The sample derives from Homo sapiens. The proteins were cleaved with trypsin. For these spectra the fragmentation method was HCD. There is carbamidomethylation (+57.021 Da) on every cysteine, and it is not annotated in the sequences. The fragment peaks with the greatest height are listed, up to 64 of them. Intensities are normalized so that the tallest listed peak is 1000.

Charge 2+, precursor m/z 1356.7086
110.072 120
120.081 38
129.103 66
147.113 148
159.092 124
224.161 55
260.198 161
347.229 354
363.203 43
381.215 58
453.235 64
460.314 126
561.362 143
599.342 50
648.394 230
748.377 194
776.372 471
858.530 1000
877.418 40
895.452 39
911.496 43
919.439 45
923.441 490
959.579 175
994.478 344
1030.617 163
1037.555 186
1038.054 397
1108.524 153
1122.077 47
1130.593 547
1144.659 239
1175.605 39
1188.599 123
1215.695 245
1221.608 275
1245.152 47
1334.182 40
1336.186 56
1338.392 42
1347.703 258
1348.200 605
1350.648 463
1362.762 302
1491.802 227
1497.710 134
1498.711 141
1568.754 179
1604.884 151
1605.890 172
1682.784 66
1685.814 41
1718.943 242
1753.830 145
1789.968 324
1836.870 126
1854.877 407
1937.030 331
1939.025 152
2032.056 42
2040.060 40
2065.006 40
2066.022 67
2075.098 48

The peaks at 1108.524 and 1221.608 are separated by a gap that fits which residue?
With a residue mass of 113.084, leucine or isoleucine (L/I) matches the gap of 113.084.

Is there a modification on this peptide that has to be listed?
Yes, it is modified: cyclisation to pyroglutamate on the N-terminus.

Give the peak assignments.
- 110.072: imm. H
- 120.081: imm. F
- 129.103: y1-H2O
- 147.113: y1
- 159.092: imm. W
- 260.198: y2
- 347.229: y3
- 453.235: b4
- 460.314: y4
- 561.362: y5
- 599.342: y12-H2O++
- 648.394: y6
- 748.377: a6
- 776.372: b6
- 858.530: y8
- 877.418: b15++
- 895.452: a7
- 919.439: b16-NH3++
- 923.441: b7
- 959.579: y9
- 994.478: b8
- 1030.617: y10
- 1037.555: y19++
- 1038.054: y19++ 13C
- 1108.524: b9
- 1122.077: y20-NH3++
- 1130.593: y20++
- 1144.659: y11
- 1215.695: y12
- 1221.608: b10
- 1347.703: p-H2O++
- 1348.200: p-NH3++
- 1350.648: b11
- 1362.762: y13
- 1491.802: y14
- 1497.710: b12
- 1498.711: b12 13C
- 1568.754: b13
- 1604.884: y15
- 1605.890: y15 13C
- 1682.784: b14
- 1718.943: y16
- 1753.830: b15
- 1789.968: y17
- 1836.870: b16-H2O
- 1854.877: b16
- 1937.030: y18
- 2065.006: b18
- 2066.022: b18 13C

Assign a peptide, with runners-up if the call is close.
[Gln->pyro-Glu]-QILDWHFANLEFANATPLSTLSLK (99%)

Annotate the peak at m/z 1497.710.
Peak m/z 1497.710 -> b12: the first 12 residues (QILDWHFANLEF), charge 1+.

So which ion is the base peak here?
It is y8 at m/z 858.530: the last 8 residues (PLSTLSLK), charge 1+.